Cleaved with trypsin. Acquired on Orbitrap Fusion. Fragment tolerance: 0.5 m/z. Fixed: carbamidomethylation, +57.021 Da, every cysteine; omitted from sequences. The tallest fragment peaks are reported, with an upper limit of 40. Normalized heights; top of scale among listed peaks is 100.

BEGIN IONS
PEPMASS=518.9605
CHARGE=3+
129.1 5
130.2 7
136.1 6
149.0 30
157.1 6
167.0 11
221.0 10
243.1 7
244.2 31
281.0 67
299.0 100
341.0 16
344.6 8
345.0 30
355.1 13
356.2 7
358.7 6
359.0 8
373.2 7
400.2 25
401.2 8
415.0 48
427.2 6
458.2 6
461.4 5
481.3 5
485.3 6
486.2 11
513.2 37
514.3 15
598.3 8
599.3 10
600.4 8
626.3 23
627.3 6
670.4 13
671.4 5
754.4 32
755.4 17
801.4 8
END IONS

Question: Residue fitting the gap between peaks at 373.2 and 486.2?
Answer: Subtraction gives 113.0, which matches the residue mass of leucine or isoleucine (L/I) (113.1).

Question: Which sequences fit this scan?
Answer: RNEILQMALLEPK
P(correct): 0.99

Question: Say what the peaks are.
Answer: 136.1 b2^2; 243.1 a2; 244.2 y2; 355.1 y3-H2O; 373.2 y3; 400.2 b3; 485.3 a4; 486.2 y4; 598.3 a5; 599.3 y5; 626.3 b5; 627.3 b5 iso1; 670.4 y6; 671.4 y6 iso1; 754.4 b6; 755.4 b6 iso1; 801.4 y7

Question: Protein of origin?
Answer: FeS assembly ATPase SufC (Tery_4356, Q10WM6), residues 172 to 184.

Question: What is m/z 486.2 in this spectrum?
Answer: The peak at m/z 486.2 belongs to y4, i.e. the last 4 residues (LEPK), charge 1+.

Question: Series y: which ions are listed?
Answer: y2, y3, y4, y5, y6 and y7.